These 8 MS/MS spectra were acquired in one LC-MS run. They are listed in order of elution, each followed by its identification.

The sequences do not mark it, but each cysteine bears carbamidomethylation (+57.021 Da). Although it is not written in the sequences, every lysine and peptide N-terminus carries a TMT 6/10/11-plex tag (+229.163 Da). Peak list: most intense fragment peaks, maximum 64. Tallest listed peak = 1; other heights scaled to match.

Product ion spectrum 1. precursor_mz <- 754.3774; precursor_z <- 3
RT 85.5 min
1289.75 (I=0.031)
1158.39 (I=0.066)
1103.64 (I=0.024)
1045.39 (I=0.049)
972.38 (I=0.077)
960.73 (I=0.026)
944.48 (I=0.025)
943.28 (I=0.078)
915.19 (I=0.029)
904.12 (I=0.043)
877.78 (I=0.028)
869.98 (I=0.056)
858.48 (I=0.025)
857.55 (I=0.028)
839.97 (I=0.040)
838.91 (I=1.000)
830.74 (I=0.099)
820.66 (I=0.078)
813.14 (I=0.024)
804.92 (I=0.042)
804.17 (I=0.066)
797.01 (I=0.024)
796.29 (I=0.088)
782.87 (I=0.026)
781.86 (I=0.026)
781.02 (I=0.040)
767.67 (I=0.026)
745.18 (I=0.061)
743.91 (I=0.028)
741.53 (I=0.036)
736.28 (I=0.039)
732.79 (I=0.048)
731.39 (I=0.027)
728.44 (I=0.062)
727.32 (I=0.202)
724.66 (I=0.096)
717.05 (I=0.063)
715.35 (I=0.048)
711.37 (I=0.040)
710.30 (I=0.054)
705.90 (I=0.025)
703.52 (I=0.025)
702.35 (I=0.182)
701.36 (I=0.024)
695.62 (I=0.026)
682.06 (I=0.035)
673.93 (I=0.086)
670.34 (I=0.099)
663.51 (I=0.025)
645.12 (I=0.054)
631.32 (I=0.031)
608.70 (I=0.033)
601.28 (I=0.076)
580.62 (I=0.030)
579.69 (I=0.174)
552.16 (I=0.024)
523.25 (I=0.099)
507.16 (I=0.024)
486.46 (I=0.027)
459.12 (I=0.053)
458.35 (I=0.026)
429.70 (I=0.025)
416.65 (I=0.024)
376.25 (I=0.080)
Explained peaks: {"376.25": "y1", "523.25": "y2", "670.34": "y3", "727.32": "y4", "972.38": "y7", "552.16": "y8^2+", "608.70": "y9^2+", "1045.39": "b7", "579.69": "b8^2+", "673.93": "b10^2+", "702.35": "b11^2+", "796.29": "b13^2+", "710.30": "y4-17", "728.44": "y4 iso1"}
Possible sequences:
- VADECIQIMGGMGFM(+15.99)K, 99%
Residues the ladder does not order: V1-Q7

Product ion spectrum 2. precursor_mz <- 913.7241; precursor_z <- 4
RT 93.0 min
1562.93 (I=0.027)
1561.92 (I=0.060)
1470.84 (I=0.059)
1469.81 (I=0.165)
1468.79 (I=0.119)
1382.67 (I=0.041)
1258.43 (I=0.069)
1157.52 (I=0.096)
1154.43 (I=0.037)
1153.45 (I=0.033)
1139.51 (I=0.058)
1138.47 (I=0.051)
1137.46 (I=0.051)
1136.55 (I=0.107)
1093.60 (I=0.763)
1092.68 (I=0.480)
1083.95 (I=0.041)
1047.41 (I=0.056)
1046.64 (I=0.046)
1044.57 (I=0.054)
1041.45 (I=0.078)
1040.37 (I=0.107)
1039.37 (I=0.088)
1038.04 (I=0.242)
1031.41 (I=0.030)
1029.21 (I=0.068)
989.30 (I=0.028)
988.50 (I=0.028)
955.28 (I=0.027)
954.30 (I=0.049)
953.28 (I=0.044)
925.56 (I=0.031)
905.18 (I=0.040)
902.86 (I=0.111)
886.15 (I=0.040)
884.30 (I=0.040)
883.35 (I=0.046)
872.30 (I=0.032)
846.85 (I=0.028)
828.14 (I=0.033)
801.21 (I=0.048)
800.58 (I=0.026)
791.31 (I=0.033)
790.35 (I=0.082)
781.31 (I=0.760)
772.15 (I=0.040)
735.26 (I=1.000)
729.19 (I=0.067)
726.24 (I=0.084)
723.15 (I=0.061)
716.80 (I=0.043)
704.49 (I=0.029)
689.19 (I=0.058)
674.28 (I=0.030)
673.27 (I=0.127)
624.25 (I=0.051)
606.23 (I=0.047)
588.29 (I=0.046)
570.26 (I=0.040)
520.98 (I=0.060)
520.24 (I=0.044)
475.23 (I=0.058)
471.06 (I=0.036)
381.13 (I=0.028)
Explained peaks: {"475.23": "y4", "588.29": "y5", "689.19": "y6", "790.35": "y7", "953.28": "y8", "1040.37": "y9", "1153.45": "y10", "781.31": "y15^2+", "902.86": "y18^2+", "1092.68": "y22^2+", "673.27": "b5", "883.35": "b7", "1039.37": "b9", "1468.79": "b13", "735.26": "b13^2+", "1046.64": "b20^2+", "1038.04": "b20-18^2+ or b20-17^2+", "1136.55": "y10-17 or y23^2+", "674.28": "b5 iso1", "791.31": "y7 iso1", "1041.45": "y9 iso1"}
Possible sequences:
- SLDGAPIGVVDQSPPGEGSVPGPGVISYTTIQDGR, 90%
Residues the ladder does not order: S1-A5, P6-I7, G8-V9, V10-S13, P14-E17, G18-V20, P21-V25, Q32-R35

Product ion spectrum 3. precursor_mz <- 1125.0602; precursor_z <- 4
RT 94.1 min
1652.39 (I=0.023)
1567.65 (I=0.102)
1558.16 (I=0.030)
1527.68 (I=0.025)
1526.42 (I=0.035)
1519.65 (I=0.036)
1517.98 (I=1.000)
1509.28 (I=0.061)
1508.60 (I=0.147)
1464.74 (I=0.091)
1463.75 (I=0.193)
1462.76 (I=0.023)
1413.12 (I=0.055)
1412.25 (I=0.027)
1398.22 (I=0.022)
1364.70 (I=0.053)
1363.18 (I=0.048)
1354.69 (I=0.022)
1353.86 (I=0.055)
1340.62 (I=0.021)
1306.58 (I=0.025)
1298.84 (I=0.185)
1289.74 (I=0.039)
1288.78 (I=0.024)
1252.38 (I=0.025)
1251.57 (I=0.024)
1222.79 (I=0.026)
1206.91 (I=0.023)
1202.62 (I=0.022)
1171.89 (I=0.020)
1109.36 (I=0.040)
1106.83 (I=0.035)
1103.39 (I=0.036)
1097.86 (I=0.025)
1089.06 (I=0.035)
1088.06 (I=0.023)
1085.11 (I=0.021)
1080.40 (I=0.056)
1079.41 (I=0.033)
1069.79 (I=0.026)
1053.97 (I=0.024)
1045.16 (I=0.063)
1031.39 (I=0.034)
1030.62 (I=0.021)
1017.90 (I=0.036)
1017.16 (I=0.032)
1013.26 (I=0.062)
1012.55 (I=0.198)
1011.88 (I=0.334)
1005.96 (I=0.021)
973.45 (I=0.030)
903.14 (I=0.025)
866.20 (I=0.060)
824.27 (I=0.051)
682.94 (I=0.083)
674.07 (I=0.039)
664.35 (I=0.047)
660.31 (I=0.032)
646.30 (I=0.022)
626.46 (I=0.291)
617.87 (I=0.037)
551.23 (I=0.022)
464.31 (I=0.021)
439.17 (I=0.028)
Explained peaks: {"1298.84": "y20^2+", "1517.98": "y24^2+", "1011.88": "y24^3+", "1567.65": "y25^2+", "1652.39": "y27^2+", "464.31": "b2", "551.23": "b3", "664.35": "b4", "824.27": "b5", "1080.40": "b7", "1251.57": "b9", "626.46": "b9^2+", "1364.70": "b10", "682.94": "b10^2+", "1463.75": "b11", "1508.60": "y24-18^2+", "646.30": "b4-18", "1464.74": "b11 iso1"}
Possible sequences:
- YASICQQNGLVPIVEPEVLPDGDHDLEHCQYVSEK, 90%
Residues the ladder does not order: Y1-A2, P12-E15, P16-K35

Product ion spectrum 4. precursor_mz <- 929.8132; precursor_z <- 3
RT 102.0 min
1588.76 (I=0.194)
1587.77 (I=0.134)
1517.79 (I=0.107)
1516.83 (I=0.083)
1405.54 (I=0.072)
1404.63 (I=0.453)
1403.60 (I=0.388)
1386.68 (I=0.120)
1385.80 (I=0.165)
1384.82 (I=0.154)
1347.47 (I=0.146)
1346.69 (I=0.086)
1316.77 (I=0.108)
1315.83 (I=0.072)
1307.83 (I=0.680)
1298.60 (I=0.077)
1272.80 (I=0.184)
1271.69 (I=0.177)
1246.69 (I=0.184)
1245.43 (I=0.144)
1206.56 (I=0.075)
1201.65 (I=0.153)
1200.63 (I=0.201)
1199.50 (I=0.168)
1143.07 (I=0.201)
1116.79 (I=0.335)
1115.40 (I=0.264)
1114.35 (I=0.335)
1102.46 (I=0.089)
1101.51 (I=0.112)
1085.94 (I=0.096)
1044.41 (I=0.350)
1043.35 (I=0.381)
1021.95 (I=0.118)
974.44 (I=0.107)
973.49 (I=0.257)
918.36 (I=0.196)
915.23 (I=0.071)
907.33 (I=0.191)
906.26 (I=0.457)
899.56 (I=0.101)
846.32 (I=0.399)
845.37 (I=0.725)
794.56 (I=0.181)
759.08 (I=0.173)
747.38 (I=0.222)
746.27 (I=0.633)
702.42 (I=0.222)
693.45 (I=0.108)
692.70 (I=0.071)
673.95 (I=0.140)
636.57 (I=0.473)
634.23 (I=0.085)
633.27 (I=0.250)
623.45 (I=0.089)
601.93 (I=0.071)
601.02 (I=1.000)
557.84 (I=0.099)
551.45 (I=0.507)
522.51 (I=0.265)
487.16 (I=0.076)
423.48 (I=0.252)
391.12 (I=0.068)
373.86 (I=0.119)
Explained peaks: {"391.12": "y3", "746.27": "y6", "906.26": "y7", "1043.35": "y8", "1114.35": "y9", "557.84": "y9^2+", "1245.43": "y10", "623.45": "y10^2+", "673.95": "y11^2+", "1403.60": "y12", "702.42": "y12^2+", "759.08": "y13^2+", "1587.77": "y14", "794.56": "y14^2+", "1206.56": "y21^2+", "633.27": "b3", "845.37": "b5", "973.49": "b6", "1101.51": "b7", "551.45": "b7^2+", "1200.63": "b8", "1271.69": "b9", "1384.82": "b10", "1085.94": "b17^2+", "1143.07": "b18^2+", "1199.50": "b19^2+", "373.86": "y6^2+ or b4^2+", "1021.95": "b16^2+ or y18^2+", "634.23": "b3 iso1", "747.38": "y6 iso1", "846.32": "b5 iso1", "907.33": "y7 iso1", "974.44": "b6 iso1", "1102.46": "b7 iso1", "1115.40": "y9 iso1", "1201.65": "b8 iso1", "1385.80": "b10 iso1"}
Possible sequences:
- FQQLVQQVALGTMAHCQNLTDR, 99%
Residues the ladder does not order: L4-V5, T20-R22

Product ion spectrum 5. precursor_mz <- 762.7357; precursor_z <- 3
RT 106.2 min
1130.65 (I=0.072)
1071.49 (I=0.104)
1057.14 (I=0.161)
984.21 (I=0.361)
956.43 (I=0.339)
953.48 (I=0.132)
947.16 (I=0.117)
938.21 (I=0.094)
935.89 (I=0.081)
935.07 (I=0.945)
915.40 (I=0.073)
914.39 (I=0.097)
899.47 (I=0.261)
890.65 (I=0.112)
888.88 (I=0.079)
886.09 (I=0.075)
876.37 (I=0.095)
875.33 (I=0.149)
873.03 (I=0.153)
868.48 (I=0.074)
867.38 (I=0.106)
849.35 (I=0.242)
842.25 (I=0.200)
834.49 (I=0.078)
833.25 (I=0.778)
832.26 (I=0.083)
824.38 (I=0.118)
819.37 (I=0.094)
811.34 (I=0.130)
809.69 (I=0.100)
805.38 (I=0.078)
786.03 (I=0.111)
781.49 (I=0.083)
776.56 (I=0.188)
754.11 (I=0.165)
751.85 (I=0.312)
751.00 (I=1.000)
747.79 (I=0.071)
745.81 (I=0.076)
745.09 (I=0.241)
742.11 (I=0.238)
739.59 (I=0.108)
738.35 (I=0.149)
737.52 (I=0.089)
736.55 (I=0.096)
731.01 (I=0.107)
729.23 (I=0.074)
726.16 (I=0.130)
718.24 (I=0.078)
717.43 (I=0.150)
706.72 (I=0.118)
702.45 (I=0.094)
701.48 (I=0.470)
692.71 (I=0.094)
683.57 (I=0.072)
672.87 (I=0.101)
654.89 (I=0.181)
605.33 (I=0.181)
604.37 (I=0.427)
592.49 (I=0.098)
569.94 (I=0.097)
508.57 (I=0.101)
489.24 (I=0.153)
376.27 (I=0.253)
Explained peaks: {"376.27": "y1", "489.24": "y2", "604.37": "y3", "717.43": "y4", "805.38": "b5", "569.94": "b8^2+", "899.47": "b15^2+", "956.43": "b16^2+", "1130.65": "y9-18", "605.33": "y3 iso1", "718.24": "y4 iso1"}
Possible sequences:
- EAFDLFDADGTGTIDIK, 90%
Residues the ladder does not order: E1-L5, F6-A8, D9-T13

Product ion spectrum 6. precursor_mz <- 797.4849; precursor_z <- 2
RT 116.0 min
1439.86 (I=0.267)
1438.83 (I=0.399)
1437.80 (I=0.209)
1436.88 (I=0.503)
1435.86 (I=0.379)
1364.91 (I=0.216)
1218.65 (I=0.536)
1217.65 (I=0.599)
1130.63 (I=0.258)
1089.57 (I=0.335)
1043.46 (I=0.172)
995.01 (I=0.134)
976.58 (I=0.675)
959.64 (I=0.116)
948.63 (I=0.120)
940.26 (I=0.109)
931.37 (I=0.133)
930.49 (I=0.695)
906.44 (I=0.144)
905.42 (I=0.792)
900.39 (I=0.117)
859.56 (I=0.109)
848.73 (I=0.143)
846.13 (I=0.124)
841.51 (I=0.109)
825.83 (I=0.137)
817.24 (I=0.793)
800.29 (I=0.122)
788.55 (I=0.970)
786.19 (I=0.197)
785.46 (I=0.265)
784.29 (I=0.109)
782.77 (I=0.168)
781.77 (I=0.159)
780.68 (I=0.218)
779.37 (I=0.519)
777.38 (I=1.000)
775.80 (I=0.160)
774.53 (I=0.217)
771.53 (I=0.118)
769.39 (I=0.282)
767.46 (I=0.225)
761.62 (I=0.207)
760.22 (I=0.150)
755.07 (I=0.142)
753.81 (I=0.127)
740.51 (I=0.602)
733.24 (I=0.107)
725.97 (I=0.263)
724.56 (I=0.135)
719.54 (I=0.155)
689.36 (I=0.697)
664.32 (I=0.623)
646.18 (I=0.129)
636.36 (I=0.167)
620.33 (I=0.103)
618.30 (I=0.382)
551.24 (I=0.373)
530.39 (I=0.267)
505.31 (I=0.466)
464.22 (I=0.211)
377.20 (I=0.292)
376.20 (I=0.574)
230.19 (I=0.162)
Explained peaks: {"376.20": "y1", "505.31": "y2", "618.30": "y3", "689.36": "y4", "817.24": "y5", "930.49": "y6", "1043.46": "y7", "1130.63": "y8", "1217.65": "y9", "377.20": "b1", "464.22": "b2", "551.24": "b3", "664.32": "b4", "777.38": "b5", "905.42": "b6", "976.58": "b7", "1089.57": "b8", "636.36": "a4", "788.55": "p-18^2+", "906.44": "b6 iso1", "931.37": "y6 iso1"}
Possible sequences:
- FSSLLQALEK, 99%
Residues the ladder does not order: none

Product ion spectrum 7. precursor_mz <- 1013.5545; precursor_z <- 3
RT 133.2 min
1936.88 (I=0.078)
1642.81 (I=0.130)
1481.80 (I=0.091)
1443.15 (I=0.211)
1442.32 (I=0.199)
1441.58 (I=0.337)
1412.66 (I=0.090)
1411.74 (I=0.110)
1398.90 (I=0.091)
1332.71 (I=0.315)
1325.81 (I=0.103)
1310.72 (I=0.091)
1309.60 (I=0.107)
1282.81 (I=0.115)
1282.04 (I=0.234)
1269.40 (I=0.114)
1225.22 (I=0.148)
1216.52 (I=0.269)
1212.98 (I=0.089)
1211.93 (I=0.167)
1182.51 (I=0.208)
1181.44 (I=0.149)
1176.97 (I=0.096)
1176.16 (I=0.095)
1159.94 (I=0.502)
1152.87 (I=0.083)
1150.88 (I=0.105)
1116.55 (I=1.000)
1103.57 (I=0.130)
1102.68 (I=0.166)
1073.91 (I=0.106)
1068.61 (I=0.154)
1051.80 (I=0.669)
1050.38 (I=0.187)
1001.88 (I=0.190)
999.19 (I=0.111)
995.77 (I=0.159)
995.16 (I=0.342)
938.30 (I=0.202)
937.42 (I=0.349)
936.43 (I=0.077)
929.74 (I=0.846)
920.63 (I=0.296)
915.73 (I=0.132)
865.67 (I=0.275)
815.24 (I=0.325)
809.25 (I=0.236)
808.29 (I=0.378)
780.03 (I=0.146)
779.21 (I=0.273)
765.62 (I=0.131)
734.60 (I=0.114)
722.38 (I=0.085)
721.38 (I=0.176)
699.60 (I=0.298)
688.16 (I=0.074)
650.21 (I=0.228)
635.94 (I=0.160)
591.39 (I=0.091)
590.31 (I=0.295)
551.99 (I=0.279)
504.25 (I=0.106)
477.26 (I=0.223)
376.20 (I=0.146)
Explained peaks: {"376.20": "y1", "477.26": "y2", "590.31": "y3", "721.38": "y4", "808.29": "y5", "937.42": "y6", "1050.38": "y7", "1181.44": "y8", "1309.60": "y9", "1481.80": "y11", "1936.88": "y15", "765.62": "y16^3+", "1176.16": "y17^2+", "1211.93": "y18^2+", "504.25": "b2", "688.16": "b4", "1102.68": "b6", "551.99": "b6^2+", "699.60": "b9^2+", "779.21": "b10^2+", "815.24": "b11^2+", "865.67": "b12^2+", "929.74": "b13^2+", "995.16": "b14^2+", "1051.80": "b15^2+", "1116.55": "b16^2+", "1159.94": "b17^2+", "1225.22": "b18^2+", "1282.04": "b19^2+", "1182.51": "b7-17", "920.63": "y14^2+ or b13-18^2+", "591.39": "y3 iso1", "722.38": "y4 iso1", "809.25": "y5 iso1", "938.30": "y6 iso1", "1103.57": "b6 iso1", "1310.72": "y9 iso1"}
Possible sequences:
- CNLAGKPVVCATQMLESMITK, 99%
Residues the ladder does not order: C1-N2, P7-V9

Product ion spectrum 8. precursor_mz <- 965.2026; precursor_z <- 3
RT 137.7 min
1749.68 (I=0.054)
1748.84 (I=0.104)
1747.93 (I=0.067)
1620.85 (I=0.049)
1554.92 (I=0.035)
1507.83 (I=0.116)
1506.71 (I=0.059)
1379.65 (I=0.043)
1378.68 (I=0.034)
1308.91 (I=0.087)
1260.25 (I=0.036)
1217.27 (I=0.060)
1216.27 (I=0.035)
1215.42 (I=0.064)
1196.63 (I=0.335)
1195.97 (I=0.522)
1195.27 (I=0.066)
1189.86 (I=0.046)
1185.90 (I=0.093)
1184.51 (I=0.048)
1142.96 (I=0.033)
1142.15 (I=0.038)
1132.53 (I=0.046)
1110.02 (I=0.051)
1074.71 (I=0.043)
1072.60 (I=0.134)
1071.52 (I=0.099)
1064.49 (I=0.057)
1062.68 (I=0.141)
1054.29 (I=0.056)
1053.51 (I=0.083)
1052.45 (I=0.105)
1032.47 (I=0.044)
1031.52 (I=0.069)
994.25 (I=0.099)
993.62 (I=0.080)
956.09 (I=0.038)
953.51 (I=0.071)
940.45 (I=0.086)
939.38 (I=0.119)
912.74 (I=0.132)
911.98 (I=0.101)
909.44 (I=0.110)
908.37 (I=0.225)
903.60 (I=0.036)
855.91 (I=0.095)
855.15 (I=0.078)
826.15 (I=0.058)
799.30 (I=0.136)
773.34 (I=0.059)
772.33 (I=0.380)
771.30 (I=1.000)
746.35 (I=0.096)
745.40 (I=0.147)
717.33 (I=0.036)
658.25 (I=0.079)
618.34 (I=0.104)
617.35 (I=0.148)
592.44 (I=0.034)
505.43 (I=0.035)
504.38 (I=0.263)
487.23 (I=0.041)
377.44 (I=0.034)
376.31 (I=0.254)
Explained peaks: {"376.31": "y1", "504.38": "y2", "617.35": "y3", "745.40": "y4", "908.37": "y5", "1071.52": "y6", "1184.51": "y7", "658.25": "b4", "771.30": "b5", "1031.52": "b7", "1132.53": "b8", "717.33": "b11^2+", "799.30": "b12^2+", "855.91": "b13^2+", "911.98": "b14^2+", "993.62": "b15^2+", "1195.97": "b18^2+", "487.23": "y2-17", "377.44": "y1 iso1", "505.43": "y2 iso1", "772.33": "b5 iso1", "909.44": "y5 iso1", "1032.47": "b7 iso1"}
Possible sequences:
- QTQAIPYTGPFYLLYYQLQK, 99%
Residues the ladder does not order: Q1-A4, P6-Y7, G9-F11

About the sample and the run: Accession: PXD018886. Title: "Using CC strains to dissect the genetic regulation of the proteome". Origin (species): Mus musculus. Conditions of this sample: material: liver; strain: Collaborative Cross inbred strains (mixed); mixed: 10 Collaborative Cross mice of both sexes plus pooled reference channel. Proteolysis was carried out with trypsin. Spectra were acquired by CID fragmentation; the instrument was Orbitrap Fusion Lumos. Fragment m/z values are accurate only to about 0.5.